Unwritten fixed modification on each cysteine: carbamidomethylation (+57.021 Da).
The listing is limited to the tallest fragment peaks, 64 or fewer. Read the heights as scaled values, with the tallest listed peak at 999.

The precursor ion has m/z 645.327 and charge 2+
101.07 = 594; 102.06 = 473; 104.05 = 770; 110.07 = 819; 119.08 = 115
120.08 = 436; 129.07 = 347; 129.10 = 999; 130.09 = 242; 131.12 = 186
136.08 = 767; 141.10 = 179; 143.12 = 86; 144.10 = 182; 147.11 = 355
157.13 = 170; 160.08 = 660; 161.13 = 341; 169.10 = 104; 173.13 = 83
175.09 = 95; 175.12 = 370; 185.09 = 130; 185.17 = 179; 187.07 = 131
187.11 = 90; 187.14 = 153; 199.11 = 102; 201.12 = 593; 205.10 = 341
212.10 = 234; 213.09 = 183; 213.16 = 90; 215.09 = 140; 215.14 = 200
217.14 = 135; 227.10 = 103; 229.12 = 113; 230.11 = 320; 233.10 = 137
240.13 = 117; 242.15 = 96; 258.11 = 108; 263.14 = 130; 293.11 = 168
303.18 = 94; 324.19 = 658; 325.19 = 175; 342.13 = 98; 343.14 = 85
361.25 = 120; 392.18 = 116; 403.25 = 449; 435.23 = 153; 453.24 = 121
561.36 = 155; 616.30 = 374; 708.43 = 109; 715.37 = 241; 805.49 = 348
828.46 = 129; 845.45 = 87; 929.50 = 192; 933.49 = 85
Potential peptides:
1) MTQTIVYEYK[Methyl]	0.30
2) MTQTIVYE[Methyl]YK	0.15
Observed mass: 1288.639 Da
Peak annotations for the first candidate: 101.07 is immonium Q, 102.06 is immonium E, 104.05 is immonium M, 136.08 is immonium Y, 143.12 is y1-18, 144.10 is y1-17, 161.13 is y1, 205.10 is a2, 215.09 is b2-18, 233.10 is b2, 324.19 is y2, 343.14 is b3-18, 392.18 is internal-VYE, 435.23 is y3-18, 453.24 is y3, 616.30 is y4, 715.37 is y5, 828.46 is y6, 929.50 is y7

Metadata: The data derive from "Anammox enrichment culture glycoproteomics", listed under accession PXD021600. The study's record names Candidatus Kuenenia stuttgartensis and Candidatus Brocadia sapporoensis. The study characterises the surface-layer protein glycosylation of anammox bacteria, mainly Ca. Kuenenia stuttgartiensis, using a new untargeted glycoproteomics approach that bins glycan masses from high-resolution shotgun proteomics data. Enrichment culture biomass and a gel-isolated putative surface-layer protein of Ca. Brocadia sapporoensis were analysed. Recorded for this sample: material: enrichment culture biomass. Peptides were generated by digestion with trypsin. The fragmentation method was HCD, and the measurements were made on Q Exactive.